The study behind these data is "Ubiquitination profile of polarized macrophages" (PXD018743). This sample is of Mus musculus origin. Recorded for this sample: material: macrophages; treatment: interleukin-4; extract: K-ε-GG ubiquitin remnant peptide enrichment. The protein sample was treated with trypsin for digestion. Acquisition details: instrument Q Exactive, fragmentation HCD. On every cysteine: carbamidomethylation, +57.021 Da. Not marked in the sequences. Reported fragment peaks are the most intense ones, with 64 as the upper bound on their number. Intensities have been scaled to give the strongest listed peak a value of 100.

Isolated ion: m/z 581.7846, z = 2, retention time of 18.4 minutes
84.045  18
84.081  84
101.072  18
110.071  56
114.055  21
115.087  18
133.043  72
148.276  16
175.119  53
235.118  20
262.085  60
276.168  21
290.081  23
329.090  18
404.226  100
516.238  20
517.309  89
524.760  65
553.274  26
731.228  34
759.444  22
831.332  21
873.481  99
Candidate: CENK[GG]IQTR - confident
Calculated mass: 1161.5561 Da | Error: -1.2 ppm | Source protein: Pre-mRNA-processing-splicing factor 8 (Prpf8, Q99PV0) | Residues: 1291-1298
Ions assigned: 175.119: y1, 276.168: y2, 404.226: y3, 517.309: y4, 759.444: y5, 873.481: y6, 290.081: b2, 133.043: a1, 262.085: a2, 84.045: immonium E-18, 101.072: immonium Q